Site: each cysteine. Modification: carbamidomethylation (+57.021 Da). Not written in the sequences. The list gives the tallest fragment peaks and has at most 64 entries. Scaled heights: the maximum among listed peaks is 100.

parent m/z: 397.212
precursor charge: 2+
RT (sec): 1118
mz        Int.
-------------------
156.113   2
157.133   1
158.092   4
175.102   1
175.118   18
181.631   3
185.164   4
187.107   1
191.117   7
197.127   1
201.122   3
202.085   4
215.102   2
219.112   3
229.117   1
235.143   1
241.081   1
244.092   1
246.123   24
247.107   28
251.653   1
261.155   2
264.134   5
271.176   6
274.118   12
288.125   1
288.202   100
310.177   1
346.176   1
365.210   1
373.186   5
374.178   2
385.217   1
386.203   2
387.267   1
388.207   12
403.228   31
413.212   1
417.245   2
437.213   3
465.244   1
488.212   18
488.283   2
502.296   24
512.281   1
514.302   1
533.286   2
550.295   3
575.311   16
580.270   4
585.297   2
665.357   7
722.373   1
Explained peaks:
* 158.09 = y_1-NH3
* 175.12 = y_1
* 191.12 = a_2
* 219.11 = b_2
* 271.18 = y_2-NH3
* 288.20 = y_2
* 388.21 = precursor-H2O++
* 417.25 = y_3
* 488.21 = b_5-H2O
* 488.28 = y_4
* 575.31 = y_5
* 722.37 = y_6
Top candidate: AFSAEIR
Est. probability: 99%
Lower-ranked matches: n/a
Modifications: none; Molecular formula: C35H56N10O11; Matched intensity: 49%; Bonds covered: 6 of 6; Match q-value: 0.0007; Taxon: Saccharomyces cerevisiae; Neutral mass: 792.409 Da; Order taken from the database: none

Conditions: The sample was taken from Saccharomyces cerevisiae. Conditions of this sample: strain: BY4741; material: isolated vacuoles; genotype: vps35 deletion; time: stationary phase. The sample was digested using trypsin. The fragmentation method was HCD, and the measurements were made on Orbitrap Eclipse.